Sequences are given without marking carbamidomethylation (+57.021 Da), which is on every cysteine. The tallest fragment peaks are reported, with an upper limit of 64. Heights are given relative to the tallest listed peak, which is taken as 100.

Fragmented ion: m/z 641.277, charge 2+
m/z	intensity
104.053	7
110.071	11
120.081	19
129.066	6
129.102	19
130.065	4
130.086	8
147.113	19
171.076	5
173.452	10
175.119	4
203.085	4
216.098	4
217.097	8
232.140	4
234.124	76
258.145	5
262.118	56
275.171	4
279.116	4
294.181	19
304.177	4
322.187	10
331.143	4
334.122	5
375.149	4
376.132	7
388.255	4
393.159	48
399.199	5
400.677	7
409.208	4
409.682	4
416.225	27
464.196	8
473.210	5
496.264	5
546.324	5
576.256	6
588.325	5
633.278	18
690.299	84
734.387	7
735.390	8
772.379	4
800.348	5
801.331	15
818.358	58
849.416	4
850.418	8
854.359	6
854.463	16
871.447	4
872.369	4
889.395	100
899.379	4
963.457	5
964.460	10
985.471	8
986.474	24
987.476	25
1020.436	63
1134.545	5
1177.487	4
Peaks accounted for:
immonium M: 104.053
immonium F: 120.081
y1: 175.119
internal MA: 203.085
y2: 232.140
a2: 234.124
b2: 262.118
internal FM: 279.116
internal MAQ: 331.143
b3-H2O: 375.149
b3-NH3: 376.132
b3: 393.159
y4-NH3: 399.199
y8-H2O²⁺: 400.677
y8²⁺: 409.682
y4: 416.225
b4: 464.196
y5: 576.256
y6: 633.278
y7: 690.299
y8-H2O: 800.348
y8-NH3: 801.331
y8: 818.358
y9-NH3: 872.369
y9: 889.395
y10: 1020.436
Call: NFMAQGGCPSGR (almost certain, 99%)
Chemical formula: C51H80N18O17S2 | Theoretical neutral mass: 1280.5390 Da | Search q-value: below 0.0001 | Protein's organism: Sulfurospirillum multivorans | Order not shown by the fragments: N1-F2, P9-S10

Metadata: The study covers Sulfurospirillum multivorans and Sulfurospirillum cavolei NBRC 109482. Sample details: material: cells; extract: crude extract, short SDS gel cleanup. The protein sample was treated with trypsin for digestion. Fragmentation by HCD; spectra measured on Orbitrap Fusion.